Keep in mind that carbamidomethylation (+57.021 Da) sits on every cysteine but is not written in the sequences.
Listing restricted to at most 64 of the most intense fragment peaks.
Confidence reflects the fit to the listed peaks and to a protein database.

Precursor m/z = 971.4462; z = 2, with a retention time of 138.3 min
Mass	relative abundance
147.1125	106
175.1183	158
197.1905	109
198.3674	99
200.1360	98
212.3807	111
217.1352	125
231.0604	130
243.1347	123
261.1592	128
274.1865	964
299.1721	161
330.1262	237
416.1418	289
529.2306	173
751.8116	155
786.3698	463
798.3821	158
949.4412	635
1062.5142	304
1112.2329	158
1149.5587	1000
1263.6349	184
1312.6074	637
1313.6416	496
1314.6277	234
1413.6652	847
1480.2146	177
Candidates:
1) DDQGLTYSIYSYFDVR: 99%
Theoretical neutral mass: 1940.8792 Da; Precursor error: -0.7 ppm; Cleavages seen: 10 of 15; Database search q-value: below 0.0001; Precursor neutral mass: 1940.878 Da
Annotated peaks:
1149.56  y9
274.19  y2
1413.67  y11
1312.61  y10
949.44  y7
786.37  y6
1062.51  y8
416.14  b4
529.23  b5
299.17  internal QGL
175.12  y1
231.06  b2

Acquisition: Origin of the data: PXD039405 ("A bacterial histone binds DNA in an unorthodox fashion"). The sample: organism: Bdellovibrio bacteriovorus; material: cells; extract: whole cell extract; method: Q Exactive, HCD, 120 min gradient. The protease used was trypsin. These are HCD spectra.